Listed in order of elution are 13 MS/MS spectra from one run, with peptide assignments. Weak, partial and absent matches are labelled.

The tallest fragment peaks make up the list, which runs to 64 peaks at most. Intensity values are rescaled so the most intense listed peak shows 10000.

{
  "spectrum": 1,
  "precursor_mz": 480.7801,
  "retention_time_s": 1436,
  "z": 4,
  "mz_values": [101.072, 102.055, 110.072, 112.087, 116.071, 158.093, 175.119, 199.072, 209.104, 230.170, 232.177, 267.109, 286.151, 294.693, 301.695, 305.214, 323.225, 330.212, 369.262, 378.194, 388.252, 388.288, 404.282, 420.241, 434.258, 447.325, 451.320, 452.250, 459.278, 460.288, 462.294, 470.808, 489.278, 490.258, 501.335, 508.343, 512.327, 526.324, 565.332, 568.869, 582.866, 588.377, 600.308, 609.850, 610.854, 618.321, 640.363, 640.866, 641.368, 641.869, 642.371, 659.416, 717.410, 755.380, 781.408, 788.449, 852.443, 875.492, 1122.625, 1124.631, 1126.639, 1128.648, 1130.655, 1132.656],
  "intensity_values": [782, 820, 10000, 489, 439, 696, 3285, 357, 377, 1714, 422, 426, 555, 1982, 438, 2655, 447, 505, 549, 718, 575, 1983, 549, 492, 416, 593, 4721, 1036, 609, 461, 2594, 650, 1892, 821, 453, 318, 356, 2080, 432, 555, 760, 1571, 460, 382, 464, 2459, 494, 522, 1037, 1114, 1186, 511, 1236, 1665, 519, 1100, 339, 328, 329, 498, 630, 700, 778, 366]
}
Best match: (tmtpro)-K(tmtpro)ADQLHESVQR as its M+1 isotope [confident]
Explained intensity: 48%
Peaks accounted for: 175.12 y1 +R, 489.28 y4 +SVQ, 618.32 y5 +E, 755.38 y6 +H, 378.19 y6²⁺, 369.26 b1²⁺ +(tmtpro)-K(tmtpro), 462.29 b3²⁺ +AD, 526.32 b4²⁺ +Q, 582.87 b5²⁺ +L, 158.09 y1-NH3, 286.15 y2-NH3, 600.31 y5-H2O, 267.11 HE internal, 101.07 immonium Q, 102.06 immonium E, 110.07 immonium H, 112.09 immonium R-NH3, 305.21 cleaved tag

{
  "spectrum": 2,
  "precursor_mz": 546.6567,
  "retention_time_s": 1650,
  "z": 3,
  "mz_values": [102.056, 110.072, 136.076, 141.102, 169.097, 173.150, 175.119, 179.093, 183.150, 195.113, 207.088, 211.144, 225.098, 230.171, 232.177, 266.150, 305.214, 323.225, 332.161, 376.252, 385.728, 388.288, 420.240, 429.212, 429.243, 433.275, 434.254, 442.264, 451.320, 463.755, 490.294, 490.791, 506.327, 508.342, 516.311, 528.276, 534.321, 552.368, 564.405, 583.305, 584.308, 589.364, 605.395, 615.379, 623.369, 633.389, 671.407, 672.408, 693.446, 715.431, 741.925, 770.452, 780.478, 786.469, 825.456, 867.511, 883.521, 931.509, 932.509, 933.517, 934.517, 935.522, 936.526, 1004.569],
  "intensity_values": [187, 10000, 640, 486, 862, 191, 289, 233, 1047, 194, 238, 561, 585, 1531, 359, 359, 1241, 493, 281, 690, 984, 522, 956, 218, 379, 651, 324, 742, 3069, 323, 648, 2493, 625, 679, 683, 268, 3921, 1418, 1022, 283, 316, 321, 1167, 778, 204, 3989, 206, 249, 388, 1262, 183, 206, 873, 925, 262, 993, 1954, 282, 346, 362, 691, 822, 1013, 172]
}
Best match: (tmtpro)-AGTVHSSELK(tmtpro) as its M+1 isotope [confident]
Explained intensity: 59%
Peaks accounted for: 451.32 y1 +K(tmtpro), 564.41 y2 +L, 693.45 y3 +E, 780.48 y4 +S, 867.51 y5 +S, 1004.57 y6 +H, 376.25 b1 +(tmtpro)-A, 433.28 b2 +G, 534.32 b3 +T, 633.39 b4 +V, 770.45 b5 +H, 385.73 b5²⁺, 429.24 b6²⁺ +S, 516.31 b3-H2O, 615.38 b4-H2O, 420.24 b6-H2O²⁺, 463.76 b7-H2O²⁺, 528.28 b8-H2O²⁺, 506.33 a3, 605.40 a4, 207.09 HS-H2O internal, 225.10 HS internal, 102.06 immonium E, 110.07 immonium H, 305.21 cleaved tag

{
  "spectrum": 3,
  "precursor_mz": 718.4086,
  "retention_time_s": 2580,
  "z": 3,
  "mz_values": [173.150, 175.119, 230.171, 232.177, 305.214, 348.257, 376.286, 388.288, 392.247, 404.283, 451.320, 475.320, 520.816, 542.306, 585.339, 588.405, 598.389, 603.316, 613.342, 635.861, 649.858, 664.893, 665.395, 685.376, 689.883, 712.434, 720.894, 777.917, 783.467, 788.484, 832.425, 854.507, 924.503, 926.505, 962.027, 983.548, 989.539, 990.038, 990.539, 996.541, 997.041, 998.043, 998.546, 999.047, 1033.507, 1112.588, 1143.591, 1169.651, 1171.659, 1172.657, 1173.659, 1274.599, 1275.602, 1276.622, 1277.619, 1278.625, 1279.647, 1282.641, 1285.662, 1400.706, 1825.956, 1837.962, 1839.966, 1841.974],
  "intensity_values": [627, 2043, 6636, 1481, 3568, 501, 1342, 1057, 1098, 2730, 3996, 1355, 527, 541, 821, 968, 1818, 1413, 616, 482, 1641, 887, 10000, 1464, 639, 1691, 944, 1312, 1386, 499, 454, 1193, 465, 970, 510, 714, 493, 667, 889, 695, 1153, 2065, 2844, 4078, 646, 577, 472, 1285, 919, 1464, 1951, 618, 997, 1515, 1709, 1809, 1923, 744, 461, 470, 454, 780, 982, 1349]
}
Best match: (tmtpro)-SSK(tmtpro)EEEAANFK(tmtpro) as its M+1 isotope [confident]
Explained intensity: 25%
Peaks accounted for: 451.32 y1 +K(tmtpro), 598.39 y2 +F, 712.43 y3 +N, 783.47 y4 +A, 854.51 y5 +A, 983.55 y6 +E, 1112.59 y7 +E, 392.25 b1 +(tmtpro)-S, 520.82 b4²⁺ +SK(tmtpro)E, 585.34 b5²⁺ +E, 649.86 b6²⁺ +E, 685.38 b7²⁺ +A, 720.89 b8²⁺ +A, 777.92 b9²⁺ +N, 305.21 cleaved tag

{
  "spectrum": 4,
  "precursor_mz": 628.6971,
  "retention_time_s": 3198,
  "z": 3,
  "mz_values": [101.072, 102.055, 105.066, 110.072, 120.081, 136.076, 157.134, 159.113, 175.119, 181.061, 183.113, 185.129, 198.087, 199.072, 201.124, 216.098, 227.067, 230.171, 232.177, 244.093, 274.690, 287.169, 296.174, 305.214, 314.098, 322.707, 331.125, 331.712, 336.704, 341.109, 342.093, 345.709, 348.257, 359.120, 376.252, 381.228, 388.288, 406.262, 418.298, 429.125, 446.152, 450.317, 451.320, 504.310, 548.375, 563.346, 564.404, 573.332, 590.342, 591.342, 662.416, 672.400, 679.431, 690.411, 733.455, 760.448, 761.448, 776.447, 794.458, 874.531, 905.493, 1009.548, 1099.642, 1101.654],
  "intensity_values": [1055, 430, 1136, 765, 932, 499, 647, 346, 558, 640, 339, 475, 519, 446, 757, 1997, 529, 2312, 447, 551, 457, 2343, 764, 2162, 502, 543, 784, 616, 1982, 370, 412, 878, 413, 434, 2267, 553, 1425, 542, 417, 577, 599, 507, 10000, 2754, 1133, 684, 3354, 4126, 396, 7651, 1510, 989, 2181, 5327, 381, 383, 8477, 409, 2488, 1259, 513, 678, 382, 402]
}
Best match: (tmtpro)-AQSVALSQDDLK(tmtpro) as its M+1 isotope [confident]
Explained intensity: 73%
Peaks accounted for: 451.32 y1 +K(tmtpro), 564.40 y2 +L, 679.43 y3 +D, 794.46 y4 +D, 1009.55 y6 +SQ, 376.25 b1 +(tmtpro)-A, 504.31 b2 +Q, 591.34 b3 +S, 690.41 b4 +V, 761.45 b5 +A, 874.53 b6 +L, 776.45 y4-H2O, 905.49 y5-NH3, 573.33 b3-H2O, 672.40 b4-H2O, 348.26 a1, 563.35 a3, 662.42 a4, 733.46 a5, 157.13 AL-CO internal, 183.11 LS-H2O internal, 185.13 AL internal, 198.09 QS-H2O internal, 201.12 LS internal, 216.10 QS internal, 244.09 QD internal, 331.13 SQD internal, 359.12 QDD internal, 446.15 SQDD internal, 101.07 immonium Q, 305.21 cleaved tag

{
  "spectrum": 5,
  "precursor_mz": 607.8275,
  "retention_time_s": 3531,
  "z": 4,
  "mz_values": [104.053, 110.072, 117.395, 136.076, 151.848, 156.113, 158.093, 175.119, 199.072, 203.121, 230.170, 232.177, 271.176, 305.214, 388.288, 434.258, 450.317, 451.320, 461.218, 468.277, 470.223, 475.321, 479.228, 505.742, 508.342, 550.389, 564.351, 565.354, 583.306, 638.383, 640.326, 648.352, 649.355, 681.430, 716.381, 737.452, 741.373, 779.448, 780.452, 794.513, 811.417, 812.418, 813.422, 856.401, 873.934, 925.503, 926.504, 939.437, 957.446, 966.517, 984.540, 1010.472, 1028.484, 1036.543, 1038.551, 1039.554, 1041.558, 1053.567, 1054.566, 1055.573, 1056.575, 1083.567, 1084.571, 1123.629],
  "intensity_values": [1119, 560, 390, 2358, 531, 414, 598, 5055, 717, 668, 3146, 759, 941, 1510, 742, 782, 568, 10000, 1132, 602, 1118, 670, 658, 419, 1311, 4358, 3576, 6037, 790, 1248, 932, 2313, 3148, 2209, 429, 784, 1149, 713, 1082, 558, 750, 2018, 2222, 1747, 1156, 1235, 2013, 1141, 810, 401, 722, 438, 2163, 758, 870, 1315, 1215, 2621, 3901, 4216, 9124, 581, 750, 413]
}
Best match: (tmtpro)-GIYVVTADHGNAEDMVK(tmtpro) as its M+1 isotope [confident]
Explained intensity: 28%
Peaks accounted for: 451.32 y1 +K(tmtpro), 550.39 y2 +V, 681.43 y3 +M, 925.50 y5 +ED, 475.32 b2 +(tmtpro)-GI, 638.38 b3 +Y, 737.45 b4 +V, 1123.63 b8, 716.38 b11²⁺ +HGN, 873.93 b14²⁺ +AED, 104.05 immonium M, 110.07 immonium H, 136.08 immonium Y, 305.21 cleaved tag, 926.50 y5 13C

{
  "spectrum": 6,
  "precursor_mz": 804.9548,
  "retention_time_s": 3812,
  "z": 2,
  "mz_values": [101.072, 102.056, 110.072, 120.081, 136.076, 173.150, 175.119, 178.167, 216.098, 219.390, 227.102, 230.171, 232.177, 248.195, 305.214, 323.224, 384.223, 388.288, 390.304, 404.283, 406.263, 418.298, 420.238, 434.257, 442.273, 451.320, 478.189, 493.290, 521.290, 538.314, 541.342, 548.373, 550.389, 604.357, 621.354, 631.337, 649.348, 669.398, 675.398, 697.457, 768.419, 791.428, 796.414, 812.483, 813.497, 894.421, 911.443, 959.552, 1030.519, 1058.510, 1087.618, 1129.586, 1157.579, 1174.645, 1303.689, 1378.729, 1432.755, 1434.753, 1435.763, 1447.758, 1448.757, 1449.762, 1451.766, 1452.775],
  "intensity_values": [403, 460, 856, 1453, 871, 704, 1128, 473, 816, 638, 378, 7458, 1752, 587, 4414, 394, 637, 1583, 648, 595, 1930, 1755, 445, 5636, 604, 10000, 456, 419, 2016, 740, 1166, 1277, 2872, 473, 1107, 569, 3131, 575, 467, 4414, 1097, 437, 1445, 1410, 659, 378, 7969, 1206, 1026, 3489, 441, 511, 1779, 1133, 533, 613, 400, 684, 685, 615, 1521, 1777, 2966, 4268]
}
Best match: (tmtpro)-ESQFDFVK(tmtpro) as its M+1 isotope [confident]
Explained intensity: 60%
Peaks accounted for: 451.32 y1 +K(tmtpro), 550.39 y2 +V, 697.46 y3 +F, 812.48 y4 +D, 959.55 y5 +F, 1087.62 y6 +Q, 1174.65 y7 +S, 434.26 b1 +(tmtpro)-E, 521.29 b2 +S, 649.35 b3 +Q, 796.41 b4 +F, 911.44 b5 +D, 1058.51 b6 +F, 1157.58 b7 +V, 631.34 b3-H2O, 894.42 b5-NH3, 406.26 a1, 493.29 a2, 621.35 a3, 768.42 a4, 1030.52 a6, 1129.59 a7, 216.10 SQ internal, 101.07 immonium Q, 102.06 immonium E, 120.08 immonium F, 305.21 cleaved tag

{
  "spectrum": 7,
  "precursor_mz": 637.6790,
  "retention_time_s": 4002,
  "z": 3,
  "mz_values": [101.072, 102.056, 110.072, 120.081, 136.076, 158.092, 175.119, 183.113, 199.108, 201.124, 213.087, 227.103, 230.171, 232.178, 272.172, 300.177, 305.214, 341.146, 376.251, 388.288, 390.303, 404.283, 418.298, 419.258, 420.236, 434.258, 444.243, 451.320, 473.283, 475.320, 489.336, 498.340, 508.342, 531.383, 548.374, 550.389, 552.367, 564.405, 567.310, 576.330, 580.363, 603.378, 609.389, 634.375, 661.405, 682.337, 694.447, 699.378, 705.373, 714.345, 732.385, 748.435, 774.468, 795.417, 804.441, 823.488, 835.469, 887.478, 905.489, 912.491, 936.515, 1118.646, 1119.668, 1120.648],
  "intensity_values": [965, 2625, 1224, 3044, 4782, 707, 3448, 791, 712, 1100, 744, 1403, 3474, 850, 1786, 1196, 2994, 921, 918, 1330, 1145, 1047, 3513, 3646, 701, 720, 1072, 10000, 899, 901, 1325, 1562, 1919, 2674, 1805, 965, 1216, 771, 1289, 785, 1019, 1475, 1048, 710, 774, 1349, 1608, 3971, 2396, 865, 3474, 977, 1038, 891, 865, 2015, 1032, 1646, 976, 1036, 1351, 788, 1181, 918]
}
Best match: (tmtpro)-NPTDLETSSYPILR as its M+1 isotope [confident]
Explained intensity: 26%
Peaks accounted for: 175.12 y1 +R, 498.34 y4 +PIL, 661.41 y5 +Y, 748.44 y6 +S, 835.47 y7 +S, 936.52 y8 +T, 419.26 b1 +(tmtpro)-N, 732.39 b4 +PTD, 158.09 y1-NH3, 102.06 immonium E, 136.08 immonium Y, 305.21 cleaved tag

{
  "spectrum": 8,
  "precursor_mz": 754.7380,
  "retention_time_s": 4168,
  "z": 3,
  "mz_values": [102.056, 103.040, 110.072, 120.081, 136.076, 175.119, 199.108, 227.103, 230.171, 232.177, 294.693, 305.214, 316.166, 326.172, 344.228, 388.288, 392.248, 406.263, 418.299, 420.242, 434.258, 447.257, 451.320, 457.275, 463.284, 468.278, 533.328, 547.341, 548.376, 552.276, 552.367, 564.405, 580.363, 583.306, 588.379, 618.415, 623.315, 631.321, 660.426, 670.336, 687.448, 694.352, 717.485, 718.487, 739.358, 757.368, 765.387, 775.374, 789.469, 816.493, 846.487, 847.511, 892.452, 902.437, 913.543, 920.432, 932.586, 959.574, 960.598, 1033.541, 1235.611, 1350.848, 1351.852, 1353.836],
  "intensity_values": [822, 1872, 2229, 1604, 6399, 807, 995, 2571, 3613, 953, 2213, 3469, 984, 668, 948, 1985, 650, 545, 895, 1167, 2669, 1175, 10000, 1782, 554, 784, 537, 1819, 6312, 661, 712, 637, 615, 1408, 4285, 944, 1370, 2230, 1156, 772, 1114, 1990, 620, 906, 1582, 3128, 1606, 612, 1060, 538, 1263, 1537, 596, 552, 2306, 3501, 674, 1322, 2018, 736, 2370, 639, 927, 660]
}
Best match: (tmtpro)-YDSSYLSDLPEVHK(tmtpro) as its M+1 isotope [confident]
Explained intensity: 48%
Peaks accounted for: 451.32 y1 +K(tmtpro), 588.38 y2 +H, 294.69 y2²⁺, 687.45 y3 +V, 344.23 y3²⁺, 816.49 y4 +E, 913.54 y5 +P, 457.28 y5²⁺, 468.28 b1 +(tmtpro)-Y, 583.31 b2 +D, 670.34 b3 +S, 757.37 b4 +S, 920.43 b5 +Y, 739.36 b4-H2O, 199.11 PE-CO internal, 227.10 PE internal, 326.17 DLP internal, 102.06 immonium E, 110.07 immonium H, 136.08 immonium Y, 305.21 cleaved tag

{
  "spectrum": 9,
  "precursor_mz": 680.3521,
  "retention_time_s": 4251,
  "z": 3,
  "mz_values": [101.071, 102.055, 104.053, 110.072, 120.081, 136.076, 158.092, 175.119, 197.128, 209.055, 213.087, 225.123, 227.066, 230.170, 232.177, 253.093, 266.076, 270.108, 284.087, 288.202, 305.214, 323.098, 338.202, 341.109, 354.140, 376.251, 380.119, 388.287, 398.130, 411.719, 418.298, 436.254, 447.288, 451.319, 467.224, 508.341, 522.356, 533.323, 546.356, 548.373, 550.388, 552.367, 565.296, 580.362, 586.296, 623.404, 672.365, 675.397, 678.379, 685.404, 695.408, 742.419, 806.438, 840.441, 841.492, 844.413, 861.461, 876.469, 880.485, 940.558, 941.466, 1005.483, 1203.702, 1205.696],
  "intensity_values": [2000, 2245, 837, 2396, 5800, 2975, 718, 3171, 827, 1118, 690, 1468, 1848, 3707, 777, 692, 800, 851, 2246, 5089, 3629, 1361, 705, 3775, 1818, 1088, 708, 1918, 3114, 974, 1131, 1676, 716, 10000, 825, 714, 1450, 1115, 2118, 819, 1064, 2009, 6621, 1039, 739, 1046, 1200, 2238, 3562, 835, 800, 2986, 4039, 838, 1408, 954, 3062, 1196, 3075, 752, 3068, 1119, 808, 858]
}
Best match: (tmtpro)-MELQLNPGDSVM(ox)DIR as its M+1 isotope [fairly confident]
Explained intensity: 32%
Peaks accounted for: 175.12 y1 +R, 288.20 y2 +I, 436.25 b1 +(tmtpro)-M, 565.30 b2 +E, 678.38 b3 +L, 806.44 b4 +Q, 158.09 y1-NH3, 672.37 y6-CH4SO, 844.41 y8-CH4SO, 941.47 y9-CH4SO, 270.11 PGD internal, 101.07 immonium Q, 102.06 immonium E, 104.05 immonium M, 305.21 cleaved tag

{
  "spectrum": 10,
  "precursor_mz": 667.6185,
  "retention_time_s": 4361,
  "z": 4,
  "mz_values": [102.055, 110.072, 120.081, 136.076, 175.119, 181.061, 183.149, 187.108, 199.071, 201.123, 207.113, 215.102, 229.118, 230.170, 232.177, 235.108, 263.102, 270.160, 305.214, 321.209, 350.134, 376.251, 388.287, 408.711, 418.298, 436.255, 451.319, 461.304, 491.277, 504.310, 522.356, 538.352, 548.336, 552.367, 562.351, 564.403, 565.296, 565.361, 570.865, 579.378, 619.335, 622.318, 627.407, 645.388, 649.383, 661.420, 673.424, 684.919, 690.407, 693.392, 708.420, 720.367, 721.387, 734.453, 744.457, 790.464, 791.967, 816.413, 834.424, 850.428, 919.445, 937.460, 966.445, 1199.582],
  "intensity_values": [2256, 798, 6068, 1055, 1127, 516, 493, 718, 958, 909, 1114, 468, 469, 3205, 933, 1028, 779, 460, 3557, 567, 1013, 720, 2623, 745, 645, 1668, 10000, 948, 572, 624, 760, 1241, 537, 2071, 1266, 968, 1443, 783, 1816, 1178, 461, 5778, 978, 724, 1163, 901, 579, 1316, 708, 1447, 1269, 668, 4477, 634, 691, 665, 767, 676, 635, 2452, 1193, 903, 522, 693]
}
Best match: (tmtpro)-MEGVESFDVDIK(tmtpro)EQK(tmtpro) as its M+1 isotope [confident]
Explained intensity: 66%
Peaks accounted for: 451.32 y1 +K(tmtpro), 579.38 y2 +Q, 708.42 y3 +E, 570.87 y4²⁺ +K(tmtpro), 627.41 y5²⁺ +I, 684.92 y6²⁺ +D, 734.45 y7²⁺ +V, 791.97 y8²⁺ +D, 436.26 b1 +(tmtpro)-M, 565.30 b2 +E, 622.32 b3 +G, 721.39 b4 +V, 850.43 b5 +E, 937.46 b6 +S, 562.35 y2-NH3, 690.41 y3-H2O, 919.45 b6-H2O, 693.39 a4, 187.11 DV-CO internal, 201.12 VE-CO internal, 207.11 SF-CO internal, 215.10 DV internal, 229.12 VE internal, 235.11 SF internal, 263.10 FD internal, 350.13 SFD internal, 661.42 DIK(tmtpro) internal, 790.46 DIK(tmtpro)E internal, 102.06 immonium E, 120.08 immonium F, 305.21 cleaved tag

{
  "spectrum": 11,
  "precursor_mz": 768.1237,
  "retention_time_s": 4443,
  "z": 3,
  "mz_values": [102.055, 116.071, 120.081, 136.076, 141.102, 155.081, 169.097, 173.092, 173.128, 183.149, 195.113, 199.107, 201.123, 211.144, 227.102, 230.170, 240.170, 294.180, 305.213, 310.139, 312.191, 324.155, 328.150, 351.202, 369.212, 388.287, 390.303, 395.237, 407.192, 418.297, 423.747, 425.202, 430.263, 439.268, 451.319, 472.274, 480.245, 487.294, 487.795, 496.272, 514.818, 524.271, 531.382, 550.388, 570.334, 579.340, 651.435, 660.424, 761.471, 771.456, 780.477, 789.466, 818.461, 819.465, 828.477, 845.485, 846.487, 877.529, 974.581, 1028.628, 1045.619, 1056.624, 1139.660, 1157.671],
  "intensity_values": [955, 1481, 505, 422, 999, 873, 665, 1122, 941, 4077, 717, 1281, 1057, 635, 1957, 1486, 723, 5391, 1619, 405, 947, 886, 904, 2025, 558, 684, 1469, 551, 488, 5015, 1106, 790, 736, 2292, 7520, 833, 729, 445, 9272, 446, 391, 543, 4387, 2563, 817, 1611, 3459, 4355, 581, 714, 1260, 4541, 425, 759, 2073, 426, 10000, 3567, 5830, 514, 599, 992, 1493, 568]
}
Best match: (tmtpro)-IIEEGPITVAPPETVK(tmtpro) as its M+1 isotope [confident]
Explained intensity: 85%
Peaks accounted for: 451.32 y1 +K(tmtpro), 550.39 y2 +V, 651.44 y3 +T, 780.48 y4 +E, 877.53 y5 +P, 439.27 y5²⁺, 974.58 y6 +P, 487.80 y6²⁺, 1045.62 y7 +A, 418.30 b1 +(tmtpro)-I, 531.38 b2 +I, 660.42 b3 +E, 789.47 b4 +E, 846.49 b5 +G, 1056.62 b7 +PI, 1157.67 b8 +T, 430.26 y5-H2O²⁺, 771.46 b4-H2O, 828.48 b5-H2O, 1139.66 b8-H2O, 390.30 a1, 761.47 a4, 1028.63 a7, 141.10 AP-CO internal, 155.08 GP internal, 169.10 AP internal, 173.13 TV-CO internal, 183.15 PI-CO internal, 195.11 PP internal, 199.11 PE-CO internal, 201.12 TV internal, 211.14 PI internal, 227.10 PE internal, 294.18 PIT-H2O internal, 310.14 PET-H2O internal, 312.19 PIT internal, 324.16 PPE internal, 328.15 PET internal, 369.21 GPIT internal, 425.20 PPET internal, 524.27 PPETV internal, 102.06 immonium E, 305.21 cleaved tag

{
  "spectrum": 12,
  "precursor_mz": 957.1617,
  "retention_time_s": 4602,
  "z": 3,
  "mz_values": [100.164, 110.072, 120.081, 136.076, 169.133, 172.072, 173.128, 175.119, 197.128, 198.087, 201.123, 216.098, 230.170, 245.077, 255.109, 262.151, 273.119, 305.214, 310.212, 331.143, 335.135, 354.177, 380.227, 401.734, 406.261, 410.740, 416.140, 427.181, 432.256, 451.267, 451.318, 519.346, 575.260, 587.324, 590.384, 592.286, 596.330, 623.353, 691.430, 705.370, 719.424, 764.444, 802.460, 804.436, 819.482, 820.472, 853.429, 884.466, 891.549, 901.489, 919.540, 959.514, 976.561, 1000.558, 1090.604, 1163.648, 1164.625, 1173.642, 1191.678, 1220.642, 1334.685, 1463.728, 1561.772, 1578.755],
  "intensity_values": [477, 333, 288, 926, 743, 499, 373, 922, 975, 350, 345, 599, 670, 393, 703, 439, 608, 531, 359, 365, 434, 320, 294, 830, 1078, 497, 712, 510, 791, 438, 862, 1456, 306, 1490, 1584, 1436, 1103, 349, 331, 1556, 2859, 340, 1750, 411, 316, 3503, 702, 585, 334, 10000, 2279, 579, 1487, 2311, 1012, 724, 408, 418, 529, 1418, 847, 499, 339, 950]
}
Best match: (tmtpro)-TIAETVGNTVDENGYVPVIC(cam)GLSR as its M+1 isotope [confident]
Explained intensity: 80%
Peaks accounted for: 175.12 y1 +R, 262.15 y2 +S, 432.26 y4 +GL, 592.29 y5 +C(cam), 705.37 y6 +I, 804.44 y7 +V, 901.49 y8 +P, 1000.56 y9 +V, 1220.64 y11 +GY, 1334.69 y12 +N, 1463.73 y13 +E, 1578.76 y14 +D, 406.26 b1 +(tmtpro)-T, 519.35 b2 +I, 590.38 b3 +A, 719.42 b4 +E, 820.47 b5 +T, 919.54 b6 +V, 976.56 b7 +G, 1090.60 b8 +N, 575.26 y5-NH3, 884.47 y8-NH3, 802.46 b5-H2O, 1173.64 b9-H2O, 691.43 a4, 891.55 a6, 169.13 VP-CO internal, 172.07 GN internal, 173.13 TV-CO internal, 197.13 VP internal, 198.09 NT-H2O internal, 201.12 TV internal, 216.10 NT internal, 245.08 DE internal, 255.11 GNT-H2O internal, 273.12 GNT internal, 310.21 PVI internal, 331.14 IC(cam)G internal, 335.14 NGY internal, 416.14 DENG internal, 136.08 immonium Y, 305.21 cleaved tag

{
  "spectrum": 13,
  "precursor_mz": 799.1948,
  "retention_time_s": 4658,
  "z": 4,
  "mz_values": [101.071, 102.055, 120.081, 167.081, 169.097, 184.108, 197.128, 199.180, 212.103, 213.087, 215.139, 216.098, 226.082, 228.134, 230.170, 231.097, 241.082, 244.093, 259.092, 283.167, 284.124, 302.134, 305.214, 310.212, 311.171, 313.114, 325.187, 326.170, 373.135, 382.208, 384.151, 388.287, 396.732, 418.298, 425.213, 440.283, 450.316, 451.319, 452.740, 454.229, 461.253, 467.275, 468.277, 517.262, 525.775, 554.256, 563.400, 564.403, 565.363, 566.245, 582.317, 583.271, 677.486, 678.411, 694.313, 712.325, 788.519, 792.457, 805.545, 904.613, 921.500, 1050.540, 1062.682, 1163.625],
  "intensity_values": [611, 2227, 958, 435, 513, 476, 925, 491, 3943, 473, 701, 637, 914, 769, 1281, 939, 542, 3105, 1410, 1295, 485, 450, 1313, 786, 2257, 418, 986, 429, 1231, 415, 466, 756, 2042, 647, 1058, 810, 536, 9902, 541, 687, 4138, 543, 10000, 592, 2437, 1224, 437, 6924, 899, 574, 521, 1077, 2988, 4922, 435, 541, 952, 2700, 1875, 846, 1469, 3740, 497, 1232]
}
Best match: (tmtpro)-YPLNEELLTEAPN(deam)VNESAVQLIK(tmtpro) [doubtful]; (tmtpro)-YPLNEELLTEAPNVNESAVQLIK(tmtpro) as its M+1 isotope [doubtful]; (tmtpro)-YPLNEELLTEAPNVN(deam)ESAVQLIK(tmtpro) [doubtful]
Either deamidation, or the instrument picked a heavier isotope.
Peaks accounted for for the leading candidate: 451.32 y1 +K(tmtpro), 564.40 y2 +I, 677.49 y3 +L, 805.55 y4 +Q, 904.61 y5 +V, 1062.68 y7 +SA, 468.28 b1 +(tmtpro)-Y, 678.41 b3 +PL, 792.46 b4 +N, 921.50 b5 +E, 1050.54 b6 +E, 1163.63 b7 +L, 788.52 y4-NH3, 440.28 a1, 169.10 AP internal, 197.13 LT-H2O internal, 213.09 PN(deam) internal, 215.14 LT internal, 216.10 NE-CO internal, 226.08 NE-H2O internal, 228.13 LN internal, 231.10 TE internal, 241.08 EE-H2O internal, 244.09 NE internal, 259.09 EE internal, 284.12 APN(deam) internal, 302.13 TEA internal, 325.19 PLN internal, 373.14 NEE internal, 454.23 PLNE internal, 583.27 PLNEE internal, 101.07 immonium Q, 102.06 immonium E, 305.21 cleaved tag

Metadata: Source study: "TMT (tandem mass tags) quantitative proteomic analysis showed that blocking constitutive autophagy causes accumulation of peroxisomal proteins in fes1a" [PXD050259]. The biological source of the sample is Arabidopsis thaliana. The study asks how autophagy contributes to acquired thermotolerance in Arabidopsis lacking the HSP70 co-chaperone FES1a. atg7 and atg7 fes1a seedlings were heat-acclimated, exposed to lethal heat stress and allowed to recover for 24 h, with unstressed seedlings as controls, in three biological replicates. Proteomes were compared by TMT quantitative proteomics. Conditions of this sample: material: seedlings; medium: MS solid medium. The proteins underwent trypsin digestion. How were the spectra acquired? On Q Exactive HF, using HCD.